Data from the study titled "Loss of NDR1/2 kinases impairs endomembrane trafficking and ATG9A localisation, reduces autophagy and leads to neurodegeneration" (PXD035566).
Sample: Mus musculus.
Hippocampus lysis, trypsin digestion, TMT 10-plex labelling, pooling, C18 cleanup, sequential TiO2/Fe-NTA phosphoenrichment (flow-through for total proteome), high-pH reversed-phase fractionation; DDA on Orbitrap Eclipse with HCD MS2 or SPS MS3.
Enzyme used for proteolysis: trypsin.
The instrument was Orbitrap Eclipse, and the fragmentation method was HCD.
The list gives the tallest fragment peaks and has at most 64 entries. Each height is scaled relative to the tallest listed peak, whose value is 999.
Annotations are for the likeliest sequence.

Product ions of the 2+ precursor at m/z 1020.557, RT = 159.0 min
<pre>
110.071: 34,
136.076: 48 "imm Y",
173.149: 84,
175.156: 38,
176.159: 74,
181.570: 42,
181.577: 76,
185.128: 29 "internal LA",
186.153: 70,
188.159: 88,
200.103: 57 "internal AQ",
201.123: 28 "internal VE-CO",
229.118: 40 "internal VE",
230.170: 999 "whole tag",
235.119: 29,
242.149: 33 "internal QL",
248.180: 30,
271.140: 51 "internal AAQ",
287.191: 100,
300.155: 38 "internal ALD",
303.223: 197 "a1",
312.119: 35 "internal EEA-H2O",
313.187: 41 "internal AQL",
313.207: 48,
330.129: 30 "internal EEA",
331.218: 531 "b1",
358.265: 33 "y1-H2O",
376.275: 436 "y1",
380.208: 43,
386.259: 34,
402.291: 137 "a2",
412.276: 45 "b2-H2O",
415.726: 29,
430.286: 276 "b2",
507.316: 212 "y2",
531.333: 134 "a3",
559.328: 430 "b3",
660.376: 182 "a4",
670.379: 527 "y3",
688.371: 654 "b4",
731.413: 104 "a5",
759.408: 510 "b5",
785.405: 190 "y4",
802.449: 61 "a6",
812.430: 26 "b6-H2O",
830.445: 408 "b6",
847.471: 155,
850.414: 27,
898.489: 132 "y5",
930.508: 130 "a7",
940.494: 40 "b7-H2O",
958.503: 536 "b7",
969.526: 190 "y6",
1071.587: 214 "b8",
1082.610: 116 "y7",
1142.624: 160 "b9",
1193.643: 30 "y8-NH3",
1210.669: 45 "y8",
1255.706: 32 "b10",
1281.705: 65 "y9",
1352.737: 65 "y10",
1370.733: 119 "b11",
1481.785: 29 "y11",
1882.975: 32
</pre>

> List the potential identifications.
[TMT6plex]-TVEEAAQLALDYMK[TMT6plex], high, 99%

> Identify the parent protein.
Isoaspartyl peptidase/L-asparaginase (Asrgl1, Q8C0M9), residues 260 to 273.

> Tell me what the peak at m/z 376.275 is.
m/z 376.275, ion y1, the last residue (K), charge 1+.